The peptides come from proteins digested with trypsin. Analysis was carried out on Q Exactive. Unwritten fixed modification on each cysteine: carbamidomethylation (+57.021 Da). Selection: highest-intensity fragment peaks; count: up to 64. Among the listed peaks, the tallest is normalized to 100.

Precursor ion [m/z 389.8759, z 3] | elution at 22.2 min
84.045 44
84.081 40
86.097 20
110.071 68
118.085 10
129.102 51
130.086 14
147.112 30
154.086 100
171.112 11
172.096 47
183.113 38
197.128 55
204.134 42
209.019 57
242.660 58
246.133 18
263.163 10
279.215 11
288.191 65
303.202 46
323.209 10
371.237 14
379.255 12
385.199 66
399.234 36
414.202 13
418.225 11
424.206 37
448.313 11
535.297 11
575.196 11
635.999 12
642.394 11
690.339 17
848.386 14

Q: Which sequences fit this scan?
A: QVIHGQSDVGK - firm

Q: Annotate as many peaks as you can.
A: {"84.05": "immonium Q-17", "84.08": "immonium K-17", "86.10": "immonium L/I", "110.07": "immonium H", "129.10": "y1-18", "130.09": "y1-17", "147.11": "y1", "204.13": "y2", "303.20": "y3", "323.21": "b3-18", "414.20": "y8^2", "418.23": "y4", "424.21": "b8-18^2", "535.30": "b5", "690.34": "y7", "848.39": "b8-17"}

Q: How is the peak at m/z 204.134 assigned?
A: m/z 204.134 is identified as y2, representing the last 2 residues (GK), charge 1+.

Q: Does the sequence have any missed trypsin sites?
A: No, none.